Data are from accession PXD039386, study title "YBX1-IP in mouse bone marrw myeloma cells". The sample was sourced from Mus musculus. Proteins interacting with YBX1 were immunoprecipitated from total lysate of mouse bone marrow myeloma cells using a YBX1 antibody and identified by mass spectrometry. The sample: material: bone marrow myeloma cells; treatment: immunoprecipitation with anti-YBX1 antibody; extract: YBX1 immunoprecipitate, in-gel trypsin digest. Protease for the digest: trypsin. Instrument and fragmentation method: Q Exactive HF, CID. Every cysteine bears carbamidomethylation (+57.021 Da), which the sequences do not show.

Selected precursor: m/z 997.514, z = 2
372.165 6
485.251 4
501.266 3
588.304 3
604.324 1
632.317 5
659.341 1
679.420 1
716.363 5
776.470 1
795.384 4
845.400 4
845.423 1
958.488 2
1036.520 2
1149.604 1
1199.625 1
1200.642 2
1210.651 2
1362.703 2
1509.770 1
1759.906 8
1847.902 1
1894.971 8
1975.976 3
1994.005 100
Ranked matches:
  SFHIFYQLIEGASPEQK [firm, 99%]
Share of listed intensity explained: 90%; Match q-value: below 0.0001; Observed mass: 1993.013 Da; Residues whose order the peaks leave open: S1-F2, Q7-L8, P14-Q16
Fragment annotation:
372.165 6 b3+
485.251 4 b4+
501.266 3 y4+
588.304 3 y5+
604.324 1 a5+
632.317 5 b5+
659.341 1 y6+
679.420 1 n/a
716.363 5 y7+
776.470 1 n/a
795.384 4 b6+
845.400 4 y8+
845.423 1 n/a
958.488 2 y9+
1036.520 2 b8+
1149.604 1 b9+
1199.625 1 y11+
1200.642 2 n/a
1210.651 2 n/a
1362.703 2 y12+
1509.770 1 y13+
1759.906 8 y15+
1847.902 1 b16+
1894.971 8 n/a
1975.976 3 n/a
1994.005 100 precursor+